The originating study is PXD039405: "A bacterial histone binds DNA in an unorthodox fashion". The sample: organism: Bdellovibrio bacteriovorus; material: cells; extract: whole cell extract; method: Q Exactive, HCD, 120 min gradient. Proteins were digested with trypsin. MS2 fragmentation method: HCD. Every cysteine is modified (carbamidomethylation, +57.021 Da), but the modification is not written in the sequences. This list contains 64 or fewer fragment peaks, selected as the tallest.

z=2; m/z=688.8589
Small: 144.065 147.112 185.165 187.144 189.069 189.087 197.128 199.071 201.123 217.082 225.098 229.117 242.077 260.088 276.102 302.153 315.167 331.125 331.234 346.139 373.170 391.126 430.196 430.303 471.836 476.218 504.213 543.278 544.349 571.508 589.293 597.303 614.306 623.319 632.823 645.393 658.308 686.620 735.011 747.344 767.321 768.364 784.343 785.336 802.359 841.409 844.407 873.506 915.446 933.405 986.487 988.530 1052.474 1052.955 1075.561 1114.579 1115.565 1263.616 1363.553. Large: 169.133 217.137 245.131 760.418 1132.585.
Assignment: IMGSDIDTNVLAK
Posterior probability: 0.99
PTMs: none | Chemical formula: C58H101N15O21S | Calculated mass: 1375.7017 Da | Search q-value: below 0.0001 | Source protein: protein-glutamate O-methyltransferase (cheR, Q6MJE8) | Precursor neutral mass: 1375.703 Da | Order not shown by the fragments: L11-A12
Peak assignments: a2 (217.14), y11 (1132.59), y7 (760.42), b2 (245.13), y6 (645.39), y12 (1263.62), y3 (331.23), y9 (988.53), y8 (873.51), y10 (1075.56), int(MGSD) (391.13), int(DTNV) (430.20), int(DT) (217.08), int(DTN) (331.13), int(DT-CO) (189.09), b3 (302.15), y5 (544.35), y1 (147.11), y4 (430.30), int(GSD) (260.09), int(MG) (189.07), a5 (476.22), int(MGS) (276.10), int(GSD-H2O) (242.08), y11-NH3 (1115.57), y11-H2O (1114.58), y2-NH3 (201.12), b5 (504.21), int(DI) (229.12), int(GSDI) (373.17), int(TNV) (315.17), int(DT-H2O) (199.07)